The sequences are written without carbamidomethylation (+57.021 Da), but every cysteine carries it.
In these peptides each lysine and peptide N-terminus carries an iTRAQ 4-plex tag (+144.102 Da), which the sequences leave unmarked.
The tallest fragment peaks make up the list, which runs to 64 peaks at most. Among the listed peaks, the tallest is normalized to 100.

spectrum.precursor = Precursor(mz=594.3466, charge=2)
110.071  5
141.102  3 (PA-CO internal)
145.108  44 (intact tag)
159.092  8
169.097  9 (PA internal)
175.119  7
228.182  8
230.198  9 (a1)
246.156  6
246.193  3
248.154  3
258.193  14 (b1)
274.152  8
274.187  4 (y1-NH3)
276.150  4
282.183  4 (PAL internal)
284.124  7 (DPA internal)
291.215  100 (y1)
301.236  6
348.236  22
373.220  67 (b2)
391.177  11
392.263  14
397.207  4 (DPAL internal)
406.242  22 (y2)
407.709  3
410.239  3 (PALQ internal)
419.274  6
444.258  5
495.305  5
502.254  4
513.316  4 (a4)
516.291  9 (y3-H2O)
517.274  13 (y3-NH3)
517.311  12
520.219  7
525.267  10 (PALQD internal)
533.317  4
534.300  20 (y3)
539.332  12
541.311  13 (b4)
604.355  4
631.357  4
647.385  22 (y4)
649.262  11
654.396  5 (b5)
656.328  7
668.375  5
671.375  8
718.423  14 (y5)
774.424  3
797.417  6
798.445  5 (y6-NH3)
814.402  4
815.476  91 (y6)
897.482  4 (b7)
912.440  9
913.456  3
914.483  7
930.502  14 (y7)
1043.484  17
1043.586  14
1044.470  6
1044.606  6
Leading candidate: LDPALQDK (confidence 99%)
Calculated monoisotopic mass: 1186.6801 Da; Error: -1.2 ppm; Matched intensity: 65%; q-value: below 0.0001; Precursor neutral mass: 1186.679 Da

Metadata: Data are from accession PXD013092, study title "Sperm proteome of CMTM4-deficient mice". Sample origin: Mus musculus. Conditions of this sample: material: sperm; itraq mix: Cmtm4 knockout and wild type. Proteolysis was carried out with trypsin. Spectrometer: Q Exactive.